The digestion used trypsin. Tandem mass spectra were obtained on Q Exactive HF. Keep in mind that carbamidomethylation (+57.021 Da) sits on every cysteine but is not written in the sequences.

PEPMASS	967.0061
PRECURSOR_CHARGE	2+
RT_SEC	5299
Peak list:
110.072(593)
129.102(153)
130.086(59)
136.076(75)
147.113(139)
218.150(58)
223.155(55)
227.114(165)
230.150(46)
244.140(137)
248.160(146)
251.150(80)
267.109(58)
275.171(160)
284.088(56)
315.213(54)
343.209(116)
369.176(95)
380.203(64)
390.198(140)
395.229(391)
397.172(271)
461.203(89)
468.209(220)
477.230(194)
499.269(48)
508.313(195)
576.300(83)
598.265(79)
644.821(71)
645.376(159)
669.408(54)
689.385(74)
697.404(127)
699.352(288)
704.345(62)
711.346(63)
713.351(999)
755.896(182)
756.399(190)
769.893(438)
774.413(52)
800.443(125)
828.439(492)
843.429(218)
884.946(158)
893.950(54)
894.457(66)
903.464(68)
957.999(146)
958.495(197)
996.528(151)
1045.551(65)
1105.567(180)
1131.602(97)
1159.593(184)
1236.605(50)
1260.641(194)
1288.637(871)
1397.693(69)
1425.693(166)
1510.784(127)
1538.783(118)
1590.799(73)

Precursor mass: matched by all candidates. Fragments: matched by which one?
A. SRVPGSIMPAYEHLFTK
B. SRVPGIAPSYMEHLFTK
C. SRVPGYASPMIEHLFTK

Select A (SRVPGSIMPAYEHLFTK). Series b and y, matched ions: 23 for A, 18 for B and 18 for C.

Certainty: very high
Peak labels: {"713.351": "b(13)^2", "1288.637": "b(12)", "110.072": "imm H", "828.439": "b(8)", "769.893": "b(14)^2", "395.229": "y(3)", "843.429": "b(15)^2", "958.495": "p-NH3^2", "508.313": "y(4)", "1260.641": "a(12)", "756.399": "y(6)-H2O", "1159.593": "b(11)", "1105.567": "y(9)", "1425.693": "b(13)", "227.114": "b(2)-NH3", "645.376": "y(5)", "884.946": "b(16)-H2O^2", "129.102": "y(1)-H2O", "996.528": "b(10)", "248.160": "y(2)", "957.999": "p-H2O^2", "147.113": "y(1)", "244.140": "b(2)", "1510.784": "a(14)", "697.404": "b(7)", "800.443": "a(8)", "1538.783": "b(14)", "343.209": "b(3)", "1131.602": "a(11)", "461.203": "int(PAYE)", "251.150": "int(HL)", "598.265": "int(PAYEH)", "136.076": "imm Y", "1590.799": "y(14)", "644.821": "b(12)^2", "1397.693": "a(13)", "894.457": "b(16)^2 13C", "711.346": "int(PAYEHL)", "704.345": "b(13)-H2O^2", "130.086": "y(1)-NH3", "267.109": "int(EH)", "223.155": "int(HL-CO)", "315.213": "a(3)", "669.408": "a(7)", "893.950": "b(16)^2", "774.413": "y(6)", "1236.605": "y(10)", "499.269": "int(HLFT)", "230.150": "y(2)-H2O"}